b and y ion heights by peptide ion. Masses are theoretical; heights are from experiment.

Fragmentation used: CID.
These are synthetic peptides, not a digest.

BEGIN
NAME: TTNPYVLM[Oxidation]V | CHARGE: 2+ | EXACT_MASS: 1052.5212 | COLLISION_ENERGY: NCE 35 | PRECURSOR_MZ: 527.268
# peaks
203.103 ... 30 <b2>, 265.122 ... 160 <y2>, 317.146 ... 30 <b3>,
378.206 ... 940 <y3>, 414.198 ... 80 <b4>, 477.274 ... 230 <y4>,
577.262 ... 150 <b5>, 640.337 ... 30 <y5>, 676.330 ... 1000 <b6>,
737.390 ... 140 <y6>, 789.414 ... 190 <b7>, 851.433 ... 50 <y7>,
936.450 ... 200 <b8>
END

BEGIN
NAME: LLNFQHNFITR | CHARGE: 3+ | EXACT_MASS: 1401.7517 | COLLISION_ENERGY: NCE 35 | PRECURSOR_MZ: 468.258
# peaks
227.175 ... 70 <b2>, 341.218 ... 10 <b3>, 389.251 ... 20 <y3>,
394.214 ... 10 <y6 2+>, 458.243 ... 20 <y7 2+>, 507.761 ... 10 <b8 2+>,
531.778 ... 50 <y8 2+>, 536.319 ... 10 <y4>, 588.799 ... 1000 <y9 2+>,
645.341 ... 70 <y10 2+>, 650.362 ... 30 <y5>
END

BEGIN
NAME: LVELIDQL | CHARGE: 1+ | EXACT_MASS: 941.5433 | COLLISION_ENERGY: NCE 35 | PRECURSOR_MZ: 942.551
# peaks
342.202 ... 110 <b3>, 375.187 ... 20 <y3>, 455.286 ... 270 <b4>,
488.271 ... 70 <y4>, 568.370 ... 550 <b5>, 601.356 ... 140 <y5>,
683.397 ... 400 <b6>, 730.398 ... 170 <y6>, 811.456 ... 1000 <b7>,
829.467 ... 30 <y7>
END

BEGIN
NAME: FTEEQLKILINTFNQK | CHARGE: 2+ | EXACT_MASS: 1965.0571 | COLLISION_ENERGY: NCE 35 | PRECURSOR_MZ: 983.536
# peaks
389.214 ... 100 <y3>, 495.269 ... 33 <b8 2+>, 507.209 ... 67 <b4>,
536.283 ... 100 <y4>, 545.816 ... 67 <y9 2+>, 608.353 ... 33 <b10 2+>,
635.267 ... 1000 <b5>, 637.330 ... 167 <y5>, 665.374 ... 100 <b11 2+>,
666.406 ... 133 <y11 2+>, 715.898 ... 33 <b12 2+>, 730.435 ... 200 <y12 2+>,
748.351 ... 333 <b6>, 751.373 ... 733 <y6>, 789.432 ... 200 <b13 2+>,
794.956 ... 233 <y13 2+>, 846.454 ... 167 <b14 2+>, 859.478 ... 200 <y14 2+>,
864.457 ... 700 <y7>, 876.446 ... 433 <b7>, 910.483 ... 367 <b15 2+>,
977.541 ... 67 <y8>, 989.530 ... 167 <b8>, 1090.625 ... 800 <y9>,
1102.614 ... 500 <b9>, 1215.698 ... 733 <b10>, 1218.720 ... 533 <y10>,
1329.741 ... 200 <b11>, 1331.805 ... 333 <y11>, 1430.789 ... 133 <b12>,
1459.863 ... 67 <y12>, 1577.857 ... 133 <b13>, 1588.906 ... 33 <y13>,
1691.900 ... 133 <b14>, 1819.959 ... 67 <b15>
END

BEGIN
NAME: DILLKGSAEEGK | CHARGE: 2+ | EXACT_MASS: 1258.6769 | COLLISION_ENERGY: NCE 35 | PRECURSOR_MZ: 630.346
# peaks
204.134 ... 80 <y2>, 229.118 ... 230 <b2>, 333.177 ... 80 <y3>,
342.202 ... 510 <b3>, 403.206 ... 60 <y8 2+>, 455.286 ... 160 <b4>,
459.748 ... 110 <y9 2+>, 462.219 ... 30 <y4>, 516.290 ... 530 <y10 2+>,
533.257 ... 50 <y5>, 572.832 ... 400 <y11 2+>, 583.381 ... 10 <b5>,
620.289 ... 140 <y6>, 640.403 ... 30 <b6>, 677.310 ... 1000 <y7>,
727.435 ... 20 <b7>, 798.472 ... 20 <b8>, 805.405 ... 630 <y8>,
918.489 ... 370 <y9>, 927.515 ... 90 <b9>, 1031.573 ... 130 <y10>,
1056.557 ... 150 <b10>, 1113.579 ... 50 <b11>
END

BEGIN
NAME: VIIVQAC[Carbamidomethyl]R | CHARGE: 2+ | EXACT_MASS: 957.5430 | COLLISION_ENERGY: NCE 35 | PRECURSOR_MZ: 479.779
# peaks
175.119 ... 70 <y1>, 213.160 ... 390 <b2>, 317.160 ... 30 <y5 2+>,
326.244 ... 240 <b3>, 335.150 ... 90 <y2>, 373.703 ... 230 <y6 2+>,
406.187 ... 240 <y3>, 425.312 ... 190 <b4>, 430.245 ... 70 <y7 2+>,
534.245 ... 340 <y4>, 553.371 ... 110 <b5>, 624.408 ... 90 <b6>,
633.314 ... 580 <y5>, 746.398 ... 1000 <y6>, 784.439 ... 50 <b7>,
859.482 ... 30 <y7>
END

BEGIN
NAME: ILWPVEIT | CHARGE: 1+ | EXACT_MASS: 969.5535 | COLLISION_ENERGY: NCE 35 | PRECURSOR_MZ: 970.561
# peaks
413.255 ... 30 <b3>, 510.307 ... 20 <b4>, 558.313 ... 1000 <y5>,
609.376 ... 100 <b5>, 738.419 ... 550 <b6>, 744.393 ... 590 <y6>,
851.503 ... 900 <b7>, 857.477 ... 10 <y7>
END

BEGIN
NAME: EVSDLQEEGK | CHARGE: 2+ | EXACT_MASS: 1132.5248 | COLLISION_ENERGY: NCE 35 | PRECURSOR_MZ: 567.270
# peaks
204.134 ... 210 <y2>, 229.118 ... 110 <b2>, 316.150 ... 50 <b3>,
333.177 ... 230 <y3>, 431.177 ... 20 <b4>, 453.214 ... 750 <y8 2+>,
462.219 ... 950 <y4>, 502.748 ... 20 <y9 2+>, 544.261 ... 60 <b5>,
590.278 ... 1000 <y5>, 672.320 ... 40 <b6>, 703.362 ... 400 <y6>,
801.362 ... 50 <b7>, 818.389 ... 280 <y7>, 905.421 ... 780 <y8>,
930.405 ... 60 <b8>
END

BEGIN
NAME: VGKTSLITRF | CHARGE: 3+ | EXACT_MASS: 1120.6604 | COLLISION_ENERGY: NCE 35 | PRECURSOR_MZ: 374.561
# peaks
157.097 ... 20 <b2>, 166.086 ... 80 <y1>, 212.121 ... 30 <y3 2+>,
268.663 ... 360 <y4 2+>, 285.192 ... 150 <b3>, 293.682 ... 250 <b6 2+>,
322.187 ... 50 <y2>, 325.205 ... 50 <y5 2+>, 350.224 ... 230 <b7 2+>,
368.721 ... 280 <y6 2+>, 400.747 ... 20 <b8 2+>, 423.235 ... 1000 <y3>,
473.272 ... 30 <b5>, 478.798 ... 100 <b9 2+>, 483.293 ... 60 <y8 2+>,
511.803 ... 890 <y9 2+>, 536.319 ... 460 <y4>, 586.356 ... 440 <b6>,
699.440 ... 20 <b7>
END

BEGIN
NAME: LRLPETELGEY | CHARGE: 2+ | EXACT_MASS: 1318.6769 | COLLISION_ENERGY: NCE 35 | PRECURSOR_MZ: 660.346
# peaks
270.192 ... 80 <b2>, 311.124 ... 30 <y2>, 355.713 ... 10 <b6 2+>,
368.145 ... 80 <y3>, 383.277 ... 100 <b3>, 476.777 ... 80 <b8 2+>,
481.229 ... 160 <y4>, 505.287 ... 130 <b9 2+>, 569.809 ... 1000 <b10 2+>,
609.372 ... 140 <b5>, 610.272 ... 60 <y5>, 710.420 ... 100 <b6>,
711.320 ... 110 <y6>, 839.462 ... 330 <b7>, 840.362 ... 100 <y7>,
937.415 ... 110 <y8>, 952.546 ... 580 <b8>, 1009.568 ... 220 <b9>,
1050.499 ... 110 <y9>, 1138.610 ... 250 <b10>
END

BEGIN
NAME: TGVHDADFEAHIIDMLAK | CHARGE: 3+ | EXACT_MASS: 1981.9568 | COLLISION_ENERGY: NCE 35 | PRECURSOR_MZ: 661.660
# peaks
218.150 ... 54 <y2>, 331.234 ... 18 <y3>, 395.204 ... 125 <b4>,
422.185 ... 18 <b8 2+>, 462.274 ... 589 <y4>, 470.768 ... 321 <y8 2+>,
486.707 ... 54 <b9 2+>, 506.286 ... 571 <y9 2+>, 510.231 ... 107 <b5>,
522.225 ... 36 <b10 2+>, 570.808 ... 71 <y10 2+>, 577.301 ... 286 <y5>,
581.268 ... 107 <b6>, 590.755 ... 964 <b11 2+>, 644.342 ... 1000 <y11 2+>,
647.297 ... 643 <b12 2+>, 690.385 ... 786 <y6>, 696.295 ... 429 <b7>,
701.855 ... 54 <y12 2+>, 703.839 ... 125 <b13 2+>, 737.374 ... 268 <y13 2+>,
761.352 ... 982 <b14 2+>, 794.887 ... 857 <y14 2+>, 803.470 ... 643 <y7>,
826.872 ... 375 <b15 2+>, 843.363 ... 71 <b8>, 863.417 ... 714 <y15 2+>,
883.414 ... 179 <b16 2+>, 918.933 ... 304 <b17 2+>, 940.528 ... 161 <y8>,
941.462 ... 107 <y17 2+>, 972.406 ... 321 <b9>, 1011.566 ... 71 <y9>,
1043.443 ... 339 <b10>, 1180.502 ... 18 <b11>
END

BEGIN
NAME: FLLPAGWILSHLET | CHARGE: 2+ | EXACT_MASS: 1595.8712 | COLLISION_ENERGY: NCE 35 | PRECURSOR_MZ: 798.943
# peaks
249.108 ... 20 <y2>, 261.160 ... 70 <b2>, 374.244 ... 60 <b3>,
471.297 ... 70 <b4>, 499.251 ... 20 <y4>, 542.334 ... 50 <b5>,
586.283 ... 190 <y5>, 599.355 ... 70 <b6>, 612.325 ... 350 <y11 2+>,
618.350 ... 90 <b11 2+>, 668.867 ... 350 <y12 2+>, 699.367 ... 130 <y6>,
725.409 ... 220 <y13 2+>, 739.414 ... 1000 <b13 2+>, 785.434 ... 50 <b7>,
812.451 ... 30 <y7>, 898.519 ... 40 <b8>, 998.531 ... 30 <y8>,
1011.603 ... 10 <b9>, 1055.552 ... 30 <y9>, 1098.635 ... 30 <b10>,
1126.589 ... 30 <y10>, 1223.642 ... 490 <y11>, 1235.693 ... 40 <b11>,
1336.726 ... 30 <y12>, 1348.778 ... 40 <b12>
END